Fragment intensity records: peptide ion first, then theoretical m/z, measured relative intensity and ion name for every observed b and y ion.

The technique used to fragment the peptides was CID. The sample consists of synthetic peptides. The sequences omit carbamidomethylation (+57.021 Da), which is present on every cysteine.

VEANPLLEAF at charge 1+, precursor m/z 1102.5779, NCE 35
[937.499,999] = b(9)
[866.462,786] = b(8)
[737.419,429] = b(7)
[689.387,312] = y(6)
[624.335,87] = b(6)
[803.430,54] = y(7)
[479.250,33] = y(4)
[874.467,23] = y(8)
[592.334,17] = y(5)
[414.198,16] = b(4)
[511.251,7] = b(5)
[1003.509,4] = y(9)

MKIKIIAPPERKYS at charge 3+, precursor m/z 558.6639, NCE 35
[438.732,999] = y(7)(2+)
[707.924,852] = y(12)(2+)
[779.405,398] = y(6)
[651.382,396] = y(11)(2+)
[876.457,357] = y(7)
[798.527,323] = b(7)
[474.251,165] = y(8)(2+)
[587.335,135] = y(10)(2+)
[373.227,123] = b(3)
[771.972,119] = y(13)(2+)
[703.439,103] = b(12)(2+)
[390.206,98] = y(6)(2+)
[947.495,89] = y(8)
[448.294,85] = b(8)(2+)
[260.143,84] = b(2)
[399.767,58] = b(7)(2+)
[501.322,55] = b(4)
[727.490,51] = b(6)
[614.406,41] = b(5)
[1060.579,38] = y(9)
[784.971,37] = b(13)(2+)
[277.158,37] = y(4)(2+)
[269.113,35] = y(2)
[682.352,27] = y(5)
[397.208,25] = y(3)
[364.249,18] = b(6)(2+)
[639.392,18] = b(11)(2+)
[553.309,18] = y(4)
[199.108,17] = y(3)(2+)
[1173.663,17] = y(10)
[1121.675,8] = b(10)
[187.117,8] = b(3)(2+)
[251.165,6] = b(4)(2+)
[895.580,5] = b(8)
[307.707,3] = b(5)(2+)
[1301.758,1] = y(11)

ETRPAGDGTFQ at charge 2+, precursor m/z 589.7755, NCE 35
[1032.474,999] = b(10)
[294.145,679] = y(2)
[885.406,643] = b(9)
[792.352,515] = y(8)
[387.199,398] = b(3)
[516.741,365] = b(10)(2+)
[624.262,196] = y(6)
[555.289,195] = b(5)
[567.241,181] = y(5)
[484.251,143] = b(4)
[727.337,142] = b(7)
[452.214,94] = y(4)
[948.453,82] = y(9)
[474.730,72] = y(9)(2+)
[525.254,67] = y(10)(2+)
[443.207,57] = b(9)(2+)
[784.358,54] = b(8)
[612.310,50] = b(6)
[395.193,45] = y(3)
[231.098,20] = b(2)
[278.148,18] = b(5)(2+)
[695.299,15] = y(7)
[1049.501,7] = y(10)
[364.172,4] = b(7)(2+)

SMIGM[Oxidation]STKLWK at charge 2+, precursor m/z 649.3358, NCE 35
[540.299,999] = y(9)(2+)
[966.508,605] = y(8)
[1151.559,290] = b(10)
[483.758,279] = y(8)(2+)
[965.479,239] = b(9)
[333.192,194] = y(2)
[1079.592,187] = y(9)
[762.451,176] = y(6)
[446.276,169] = y(3)
[909.486,161] = y(7)
[219.080,149] = b(2)
[574.371,117] = y(4)
[576.283,108] = b(10)(2+)
[852.395,83] = b(8)
[536.221,78] = b(5)
[623.253,57] = b(6)
[724.300,52] = b(7)
[332.164,51] = b(3)
[338.213,49] = y(5)(2+)
[675.419,49] = y(5)
[389.185,39] = b(4)
[455.247,36] = y(7)(2+)

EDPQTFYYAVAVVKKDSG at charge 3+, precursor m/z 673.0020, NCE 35
[774.409,999] = y(14)(2+)
[723.885,959] = y(13)(2+)
[886.965,808] = y(16)(2+)
[650.351,748] = y(12)(2+)
[838.438,186] = y(15)(2+)
[568.819,88] = y(11)(2+)
[806.406,82] = b(14)(2+)
[1115.468,79] = b(9)
[633.357,51] = y(6)
[317.182,43] = y(6)(2+)
[487.287,41] = y(10)(2+)
[870.454,38] = b(15)(2+)
[342.130,33] = b(3)
[245.077,31] = b(2)
[927.967,31] = b(16)(2+)
[534.288,30] = y(5)
[803.462,29] = y(8)
[971.483,27] = b(17)(2+)
[944.478,26] = y(17)(2+)
[470.188,22] = b(4)
[902.531,21] = y(9)
[406.193,18] = y(4)
[1044.431,18] = b(8)
[973.568,13] = y(10)
[402.235,12] = y(8)(2+)
[718.304,12] = b(6)
[732.425,11] = y(7)
[881.368,8] = b(7)
[366.716,7] = y(7)(2+)
[278.098,5] = y(3)
[1136.631,4] = y(11)
[1214.536,2] = b(10)
[1384.642,1] = b(12)
[1483.710,1] = b(13)
[1611.805,1] = b(14)
[1285.573,1] = b(11)

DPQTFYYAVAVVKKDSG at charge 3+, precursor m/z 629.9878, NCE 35
[774.409,999] = y(14)(2+)
[723.885,672] = y(13)(2+)
[650.351,447] = y(12)(2+)
[838.438,389] = y(15)(2+)
[568.819,181] = y(11)(2+)
[487.287,94] = y(10)(2+)
[442.193,93] = b(4)
[732.425,66] = y(7)
[803.462,65] = y(8)
[341.146,63] = b(3)
[589.262,62] = b(5)
[534.288,62] = y(5)
[406.193,43] = y(4)
[213.087,40] = b(2)
[902.531,40] = y(9)
[752.325,27] = b(6)
[402.235,24] = y(8)(2+)
[1085.494,24] = b(9)
[451.769,23] = y(9)(2+)
[915.388,23] = b(7)
[986.425,23] = b(8)
[863.446,22] = b(15)(2+)
[366.716,18] = y(7)(2+)
[973.568,17] = y(10)
[886.965,16] = y(16)(2+)
[1156.531,14] = b(10)
[633.357,13] = y(6)
[805.932,12] = b(14)(2+)
[906.962,12] = b(16)(2+)
[317.182,9] = y(6)(2+)
[278.098,5] = y(3)
[1136.631,2] = y(11)
[1255.599,1] = b(11)
[1299.694,1] = y(12)
[1354.668,1] = b(12)